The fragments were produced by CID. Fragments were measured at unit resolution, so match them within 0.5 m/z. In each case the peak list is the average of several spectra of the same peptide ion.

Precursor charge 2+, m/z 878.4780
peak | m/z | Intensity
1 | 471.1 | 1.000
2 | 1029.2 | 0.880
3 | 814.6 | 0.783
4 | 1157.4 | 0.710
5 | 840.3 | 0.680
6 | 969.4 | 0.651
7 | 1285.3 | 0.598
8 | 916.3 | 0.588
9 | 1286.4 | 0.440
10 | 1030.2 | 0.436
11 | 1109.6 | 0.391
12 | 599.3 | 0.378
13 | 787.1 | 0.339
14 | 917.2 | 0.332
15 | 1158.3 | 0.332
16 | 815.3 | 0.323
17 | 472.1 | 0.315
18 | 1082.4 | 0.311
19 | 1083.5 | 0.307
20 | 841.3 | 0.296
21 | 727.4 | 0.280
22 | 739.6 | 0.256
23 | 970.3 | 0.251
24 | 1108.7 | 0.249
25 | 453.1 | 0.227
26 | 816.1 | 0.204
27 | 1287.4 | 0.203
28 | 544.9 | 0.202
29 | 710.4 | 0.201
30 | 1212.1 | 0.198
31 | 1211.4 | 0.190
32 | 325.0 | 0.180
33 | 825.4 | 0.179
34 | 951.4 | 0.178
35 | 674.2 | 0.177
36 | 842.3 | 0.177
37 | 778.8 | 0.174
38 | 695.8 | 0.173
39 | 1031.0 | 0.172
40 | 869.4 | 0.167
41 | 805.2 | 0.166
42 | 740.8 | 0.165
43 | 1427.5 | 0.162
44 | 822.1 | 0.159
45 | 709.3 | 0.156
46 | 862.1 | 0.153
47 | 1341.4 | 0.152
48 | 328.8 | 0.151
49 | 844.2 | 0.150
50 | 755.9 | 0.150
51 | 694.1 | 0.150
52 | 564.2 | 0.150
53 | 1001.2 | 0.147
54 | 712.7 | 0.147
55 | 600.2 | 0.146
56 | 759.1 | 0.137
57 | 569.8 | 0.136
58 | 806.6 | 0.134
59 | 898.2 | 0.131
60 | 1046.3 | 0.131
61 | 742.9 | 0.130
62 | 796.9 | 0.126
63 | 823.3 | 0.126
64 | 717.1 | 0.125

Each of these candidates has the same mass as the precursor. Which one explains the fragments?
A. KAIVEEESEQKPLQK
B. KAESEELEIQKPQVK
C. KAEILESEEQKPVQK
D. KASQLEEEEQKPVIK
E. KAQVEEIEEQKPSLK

The answer is B, KAESEELEIQKPQVK. Matched b and y ion counts: 3 for A, 20 for B, 11 for C, 7 for D and 3 for E.

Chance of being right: 99%
Labelled peaks: 328.8 -> b3 | 453.1 -> y4-18 | 471.1 -> y4 | 472.1 -> y4 isotope | 544.9 -> b5 | 599.3 -> y5 | 600.2 -> y5 isotope | 674.2 -> b6 | 709.3 -> y6-18 | 727.4 -> y6 | 755.9 -> b13^2+ | 778.8 -> y13^2+ | 787.1 -> b7 | 805.2 -> b14^2+ or y14-18^2+ | 814.6 -> y14^2+ | 840.3 -> y7 | 841.3 -> y7 isotope | 869.4 -> precursor-18^2+ | 898.2 -> b8-18 | 916.3 -> b8 | 917.2 -> b8 isotope | 951.4 -> y8-18 | 969.4 -> y8 | 970.3 -> y8 isotope | 1029.2 -> b9 | 1030.2 -> b9 isotope | 1082.4 -> y9 | 1157.4 -> b10 | 1158.3 -> b10 isotope | 1211.4 -> y10 | 1285.3 -> b11 | 1286.4 -> b11 isotope | 1427.5 -> y12